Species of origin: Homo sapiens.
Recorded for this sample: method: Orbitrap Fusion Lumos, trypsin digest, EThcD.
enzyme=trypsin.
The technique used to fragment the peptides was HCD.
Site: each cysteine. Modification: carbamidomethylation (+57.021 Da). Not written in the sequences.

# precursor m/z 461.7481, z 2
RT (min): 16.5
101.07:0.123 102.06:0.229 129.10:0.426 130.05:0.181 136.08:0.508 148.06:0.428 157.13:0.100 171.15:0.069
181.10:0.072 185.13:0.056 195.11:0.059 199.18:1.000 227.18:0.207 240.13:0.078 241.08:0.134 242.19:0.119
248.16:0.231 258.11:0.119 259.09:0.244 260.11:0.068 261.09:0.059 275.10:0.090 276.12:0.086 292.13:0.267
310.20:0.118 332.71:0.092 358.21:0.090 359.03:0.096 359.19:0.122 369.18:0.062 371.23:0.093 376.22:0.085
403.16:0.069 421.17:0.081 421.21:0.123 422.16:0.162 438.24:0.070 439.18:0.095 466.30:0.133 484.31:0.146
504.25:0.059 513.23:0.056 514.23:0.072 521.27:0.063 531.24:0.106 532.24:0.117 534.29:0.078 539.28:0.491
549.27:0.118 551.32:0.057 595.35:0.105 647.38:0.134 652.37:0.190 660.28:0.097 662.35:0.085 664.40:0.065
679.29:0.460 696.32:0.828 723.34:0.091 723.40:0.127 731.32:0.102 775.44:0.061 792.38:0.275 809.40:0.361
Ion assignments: [(148.06, "y1 +E"), (276.12, "y2 +Q"), (439.18, "y3 +Y"), (696.32, "y5 +KE"), (809.40, "y6 +L"), (227.18, "b2 +LL"), (484.31, "b4 +KE"), (647.38, "b5 +Y"), (775.44, "b6 +Q"), (130.05, "y1-H2O"), (258.11, "y2-H2O"), (259.09, "y2-NH3"), (421.17, "y3-H2O"), (422.16, "y3-NH3"), (679.29, "y5-NH3"), (792.38, "y6-NH3"), (466.30, "b4-H2O"), (199.18, "a2"), (242.19, "int. LK"), (292.13, "int. YQ"), (371.23, "int. LKE"), (421.21, "int. KEY"), (534.29, "int. LKEY"), (549.27, "int. KEYQ"), (101.07, "immonium Q"), (102.06, "immonium E"), (136.08, "immonium Y")]
Likeliest peptide: LLKEYQE [high]
Modifications: none; Matched intensity: 62%; Backbone bonds with an ion: 5 of 6; Specificity: one end was not made by the enzyme